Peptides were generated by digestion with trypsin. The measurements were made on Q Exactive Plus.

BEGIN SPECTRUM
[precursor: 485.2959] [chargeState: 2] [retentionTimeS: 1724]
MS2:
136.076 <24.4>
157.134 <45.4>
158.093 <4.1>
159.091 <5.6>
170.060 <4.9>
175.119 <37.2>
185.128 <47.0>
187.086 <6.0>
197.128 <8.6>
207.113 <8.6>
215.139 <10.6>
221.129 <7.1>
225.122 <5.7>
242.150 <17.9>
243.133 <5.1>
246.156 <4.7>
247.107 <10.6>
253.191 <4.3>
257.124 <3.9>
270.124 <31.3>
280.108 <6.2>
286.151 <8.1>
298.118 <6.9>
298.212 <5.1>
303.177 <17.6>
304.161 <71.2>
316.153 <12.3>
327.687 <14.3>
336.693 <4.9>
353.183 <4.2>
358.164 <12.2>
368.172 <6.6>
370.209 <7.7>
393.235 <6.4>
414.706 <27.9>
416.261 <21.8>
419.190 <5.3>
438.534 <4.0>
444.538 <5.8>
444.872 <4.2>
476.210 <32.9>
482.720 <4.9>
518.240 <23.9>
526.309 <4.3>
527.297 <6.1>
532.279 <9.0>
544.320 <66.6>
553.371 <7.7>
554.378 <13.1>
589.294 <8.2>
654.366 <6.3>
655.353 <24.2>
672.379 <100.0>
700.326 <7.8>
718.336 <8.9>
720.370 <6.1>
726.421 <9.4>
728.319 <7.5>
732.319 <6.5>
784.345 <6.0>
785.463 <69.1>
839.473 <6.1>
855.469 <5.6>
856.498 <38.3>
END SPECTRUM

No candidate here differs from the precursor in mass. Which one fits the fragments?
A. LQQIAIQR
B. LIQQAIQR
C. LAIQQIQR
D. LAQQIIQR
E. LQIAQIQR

The answer is LAIQQIQR, option C. Count the b and y ions that match: 6 for A, 4 for B, 11 for C, 7 for D and 6 for E.

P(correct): 99%
Ion assignments: 175.119 y1, 303.177 y2, 416.261 y3, 544.320 y4, 672.379 y5, 336.693 y5++, 785.463 y6, 393.235 y6++, 856.498 y7, 185.128 b2, 298.212 b3, 158.093 y1-NH3, 286.151 y2-NH3, 526.309 y4-H2O, 527.297 y4-NH3, 655.353 y5-NH3, 839.473 y7-NH3, 157.134 a2, 242.150 internal IQ, 257.124 internal QQ, 370.209 internal IQQ